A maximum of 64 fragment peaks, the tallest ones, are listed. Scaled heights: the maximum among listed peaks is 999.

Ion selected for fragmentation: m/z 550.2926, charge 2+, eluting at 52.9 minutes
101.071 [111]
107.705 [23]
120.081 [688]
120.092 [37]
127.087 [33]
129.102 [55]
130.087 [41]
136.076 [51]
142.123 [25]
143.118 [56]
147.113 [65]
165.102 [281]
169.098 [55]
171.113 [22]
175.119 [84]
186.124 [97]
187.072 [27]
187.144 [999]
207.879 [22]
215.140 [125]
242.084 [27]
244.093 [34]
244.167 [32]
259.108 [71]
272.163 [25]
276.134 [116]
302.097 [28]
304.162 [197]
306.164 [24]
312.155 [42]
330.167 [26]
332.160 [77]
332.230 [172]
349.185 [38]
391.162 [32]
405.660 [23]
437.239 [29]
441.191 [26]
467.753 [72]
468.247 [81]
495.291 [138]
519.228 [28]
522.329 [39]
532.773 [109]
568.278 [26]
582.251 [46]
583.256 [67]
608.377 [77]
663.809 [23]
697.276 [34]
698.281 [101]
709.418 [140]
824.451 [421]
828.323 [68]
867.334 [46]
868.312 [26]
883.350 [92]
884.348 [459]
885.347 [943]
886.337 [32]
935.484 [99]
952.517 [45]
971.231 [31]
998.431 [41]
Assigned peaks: 147.113 = y1+, 332.230 = y2+, 495.291 = y3+, 608.377 = y4+, 709.418 = y5+, 824.451 = y6+, 952.517 = y7+, 276.134 = b2+, 391.162 = b3+, 129.102 = y1-H2O+, 130.087 = y1-NH3+, 935.484 = y7-NH3+, 467.753 = y7-H2O++, 468.247 = y7-NH3++, 259.108 = b2-NH3+, 312.155 = int DTL-H2O, 330.167 = int DTL, 101.071 = imm(Q), 120.081 = imm(F), 136.076 = imm(Y)
ID: FQDTLYK(cam)K (high)
Formula: C51H78N12O15; Mass error: -0.3 ppm; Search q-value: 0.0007; Source protein: Cytochrome b-c1 complex subunit 10, mitochondrial (QCR10, P37299); Protein positions: 51-58

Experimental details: The sample is from Saccharomyces cerevisiae. Digestion was done with trypsin. Analysis was carried out on Orbitrap Exploris 480.